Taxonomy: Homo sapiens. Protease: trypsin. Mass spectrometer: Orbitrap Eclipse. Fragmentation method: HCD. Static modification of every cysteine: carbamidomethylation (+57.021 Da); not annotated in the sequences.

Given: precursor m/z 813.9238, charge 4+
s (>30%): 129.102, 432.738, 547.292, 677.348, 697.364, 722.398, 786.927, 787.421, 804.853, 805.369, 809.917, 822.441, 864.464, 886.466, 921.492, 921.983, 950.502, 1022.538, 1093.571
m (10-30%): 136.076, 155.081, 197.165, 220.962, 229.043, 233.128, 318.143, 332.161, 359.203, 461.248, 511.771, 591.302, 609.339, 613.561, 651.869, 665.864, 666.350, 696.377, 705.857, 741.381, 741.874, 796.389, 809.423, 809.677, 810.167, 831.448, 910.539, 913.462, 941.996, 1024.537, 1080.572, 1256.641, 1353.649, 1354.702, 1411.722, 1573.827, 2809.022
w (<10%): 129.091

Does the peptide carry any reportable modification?
No.

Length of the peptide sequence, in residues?
A total of 31 residues.

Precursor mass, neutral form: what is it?
3251.666 Da, calculated as (m/z − 1.00728) × 4.

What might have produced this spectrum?
KLSLQERPAGSYLEAQAGPYATGPASHISPR, very high

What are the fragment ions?
950.502 b18++
921.492 y9+
864.464 y8+
886.466 b16++
1022.538 y10+
677.348 y13++
822.441 b15++
1093.571 y11+
921.983 b17++
786.927 b14++
722.398 b13++
432.738 y8++
547.292 y11++
665.864 b12++
705.857 y14++
461.248 y9++
666.350 b19+++
809.423 precursor-H2O++++
359.203 y3+
796.389 y16-H2O++
1256.641 y12+
696.377 y6+
741.381 y15++
318.143 int GPY
941.996 b18-NH3++
136.076 imm Y
913.462 b17-NH3++
1080.572 b20++
609.339 y5+
809.677 precursor-NH3++++
155.081 int GP
511.771 y10++
332.161 int PYA

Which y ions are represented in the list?
y3, y5, y6, y8, y9, y10, y11, y12, y13, y14 and y15.

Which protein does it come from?
Calcium/calmodulin-dependent protein kinase kinase 1 (CAMKK1, Q8N5S9), residues 72 to 102.